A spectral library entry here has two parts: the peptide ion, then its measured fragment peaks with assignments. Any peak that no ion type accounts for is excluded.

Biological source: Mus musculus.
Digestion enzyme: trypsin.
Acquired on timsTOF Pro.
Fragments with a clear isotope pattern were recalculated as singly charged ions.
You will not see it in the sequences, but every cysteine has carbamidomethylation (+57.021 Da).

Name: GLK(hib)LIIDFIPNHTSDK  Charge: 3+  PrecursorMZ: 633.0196
798.3717,100 <y7>;
1897.0427,98 <p>;
1726.9380,78 <y14>;
756.9100,46 <y13++>;
1399.7328,32 <y12>;
385.2428,26 <b3>;
1286.6350,23 <y11>;
1840.0258,14 <y15>;
839.5119,11 <b7>;
611.4062,9 <b5>;
456.2287,8 <y8++>
Confidence: very likely, 90%

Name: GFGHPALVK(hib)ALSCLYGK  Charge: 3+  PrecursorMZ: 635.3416
1904.0146,100 <p>;
1064.5879,62 <b10>;
993.5527,52 <b9>;
911.4678,46 <y8>;
1177.6732,44 <b11>;
840.4294,42 <y7>;
727.3430,41 <y6>;
1700.8883,27 <b15>;
779.4235,24 <b8>;
1264.7103,21 <b12>;
640.3079,16 <y5>;
523.7950,8 <b10-H2O++>;
1125.6013,7 <y9>;
1757.9023,6 <b16>;
367.1999,5 <y3>;
680.3539,4 <b7>;
361.1548,4 <internal-LSC>;
893.4643,3 <y8-H2O>
Confidence: very likely, 90%

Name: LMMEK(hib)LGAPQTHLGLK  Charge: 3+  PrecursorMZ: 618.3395
1853.0070,100 <p>;
1608.8820,86 <y14>;
1739.9186,20 <y15>;
1021.5798,13 <y10>;
893.5219,11 <y8>;
1477.8381,10 <y13>;
1134.6650,9 <y11>;
1348.7948,8 <y12>;
719.3476,5 <b5>;
217.1375,4 <a2>;
475.2236,3 <internal-MEK(hib)>;
668.4114,3 <y6>;
889.4528,2 <b7>;
832.4294,2 <b6>;
1459.8302,2 <y13-H2O>;
447.2650,2 <y8++>;
795.9404,2 <y14-H2O++>;
245.1320,2 <b2>;
376.1714,2 <b3>;
691.3538,1 <a5>;
480.7518,1 <b8++>;
814.4143,1 <b6-H2O>;
964.5625,1 <y9>;
942.4848,1 <b8-H2O>
Confidence: very likely, 90%